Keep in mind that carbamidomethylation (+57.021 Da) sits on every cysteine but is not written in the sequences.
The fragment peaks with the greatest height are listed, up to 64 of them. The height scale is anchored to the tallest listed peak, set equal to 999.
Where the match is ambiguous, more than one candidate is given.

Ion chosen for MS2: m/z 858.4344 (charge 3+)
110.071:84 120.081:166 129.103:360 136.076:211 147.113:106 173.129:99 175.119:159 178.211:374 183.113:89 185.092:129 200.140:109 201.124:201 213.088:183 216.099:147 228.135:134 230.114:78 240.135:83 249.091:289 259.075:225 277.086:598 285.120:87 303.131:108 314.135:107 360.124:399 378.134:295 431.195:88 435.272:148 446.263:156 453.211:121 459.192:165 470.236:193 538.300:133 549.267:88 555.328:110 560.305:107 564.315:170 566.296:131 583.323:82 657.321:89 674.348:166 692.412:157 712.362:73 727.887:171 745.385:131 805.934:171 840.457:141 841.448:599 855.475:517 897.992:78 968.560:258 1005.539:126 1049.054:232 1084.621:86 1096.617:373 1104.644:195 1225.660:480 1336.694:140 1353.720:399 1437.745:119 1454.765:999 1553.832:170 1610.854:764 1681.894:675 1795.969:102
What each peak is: y1 (175.119), y3 (435.272), y4 (564.315), y5 (692.412), y6 (855.475), y7 (968.560), y8 (1096.617), y9 (1225.660), y10 (1353.720), y11 (1454.765), y11++ (727.887), y12 (1553.832), y13 (1610.854), y13++ (805.934), y14 (1681.894), y14++ (841.448), y15++ (897.992), y17++ (1005.539), y18++ (1049.054), b2 (277.086), b3 (378.134), y10-NH3 (1336.694), y11-NH3 (1437.745), b2-CH4SO (213.088), b2-H2O (259.075), b3-CH4SO (314.135), b3-H2O (360.124), b4-H2O (459.192), a2 (249.091), int TV-CO (173.129), int TV-H2O (183.113), int NI-CO (200.140), int TV (201.124), int TN (216.099), int NI (228.135), int TQ (230.114), int STN-H2O (285.120), int STN (303.131), immonium F (120.081), immonium Y (136.076)
Assignment: M[+15.9949]ETVSTNIAGVTQEQIYKEFIR
Match probability: 99%
Modified residues: oxidation on M1 | Monoisotopic mass: 2572.2843 Da | Precursor mass error: -1.1 ppm | Backbone bonds with an ion: 18 of 21 | Measured neutral mass: 2572.281 Da | Order not shown by the fragments: M1-E2, T6-N7, F20-I21

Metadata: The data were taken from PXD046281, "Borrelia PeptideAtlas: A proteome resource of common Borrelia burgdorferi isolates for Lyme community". Organism: Borreliella burgdorferi. Sample conditions: run type: fraction series; strain: B31-5A4; extract: total proteome, high pH reversed-phase fractionation; fraction: fraction 5.